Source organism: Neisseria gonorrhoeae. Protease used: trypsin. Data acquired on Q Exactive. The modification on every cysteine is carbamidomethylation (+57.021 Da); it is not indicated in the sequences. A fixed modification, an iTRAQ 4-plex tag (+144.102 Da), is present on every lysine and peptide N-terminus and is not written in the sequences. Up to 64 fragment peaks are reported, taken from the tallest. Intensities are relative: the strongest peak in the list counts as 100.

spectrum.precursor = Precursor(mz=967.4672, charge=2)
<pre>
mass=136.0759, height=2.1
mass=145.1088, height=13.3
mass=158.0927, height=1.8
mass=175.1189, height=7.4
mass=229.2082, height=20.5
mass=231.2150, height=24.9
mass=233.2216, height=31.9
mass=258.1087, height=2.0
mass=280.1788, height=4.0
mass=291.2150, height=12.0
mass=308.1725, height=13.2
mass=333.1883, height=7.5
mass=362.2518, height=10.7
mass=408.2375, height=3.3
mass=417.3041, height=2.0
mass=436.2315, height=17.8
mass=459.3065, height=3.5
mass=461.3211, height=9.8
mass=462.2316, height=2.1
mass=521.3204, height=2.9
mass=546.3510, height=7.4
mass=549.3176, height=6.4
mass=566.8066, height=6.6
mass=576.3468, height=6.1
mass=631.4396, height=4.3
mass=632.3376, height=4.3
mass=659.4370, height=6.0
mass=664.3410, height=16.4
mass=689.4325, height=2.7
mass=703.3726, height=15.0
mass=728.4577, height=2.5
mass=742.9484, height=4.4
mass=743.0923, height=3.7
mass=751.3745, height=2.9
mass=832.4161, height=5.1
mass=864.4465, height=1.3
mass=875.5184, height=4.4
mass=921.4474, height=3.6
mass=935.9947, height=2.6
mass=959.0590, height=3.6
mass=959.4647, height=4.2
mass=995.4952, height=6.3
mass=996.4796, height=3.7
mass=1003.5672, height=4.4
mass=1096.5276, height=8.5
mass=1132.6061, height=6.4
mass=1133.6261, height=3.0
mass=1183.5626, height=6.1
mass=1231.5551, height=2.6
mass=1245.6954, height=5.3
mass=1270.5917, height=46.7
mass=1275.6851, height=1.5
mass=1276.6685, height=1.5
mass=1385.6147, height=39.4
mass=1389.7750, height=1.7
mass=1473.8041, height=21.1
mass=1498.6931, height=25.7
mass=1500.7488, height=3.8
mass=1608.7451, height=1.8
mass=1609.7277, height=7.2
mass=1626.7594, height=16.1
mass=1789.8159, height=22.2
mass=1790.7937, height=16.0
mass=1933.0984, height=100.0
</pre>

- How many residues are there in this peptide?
  It has 16 residues.

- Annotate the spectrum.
  175.1189 is y1, 333.1883 is y3, 462.2316 is y4, 632.3376 is y6, 703.3726 is y7, 832.4161 is y8, 1096.5276 is y10, 1183.5626 is y11, 1270.5917 is y12, 1385.6147 is y13, 1498.6931 is y14, 1626.7594 is y15, 308.1725 is b1, 436.2315 is b2, 549.3176 is b3, 664.3410 is b4, 751.3745 is b5, 1231.5551 is b9, 158.0927 is y1-NH3, 1608.7451 is y15-H2O, 1609.7277 is y15-NH3, 921.4474 is b7-H2O, 280.1788 is a1, 408.2375 is a2, 521.3204 is a3, 258.1087 is internal EAG, 136.0759 is Imm-Y, 145.1088 is cleaved tag

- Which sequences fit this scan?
  #1 YQIDSSTYEAGLESAR (confidence 99%)

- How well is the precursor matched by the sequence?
  m/z calculated: 967.4666. Resulting error: +0.6 ppm.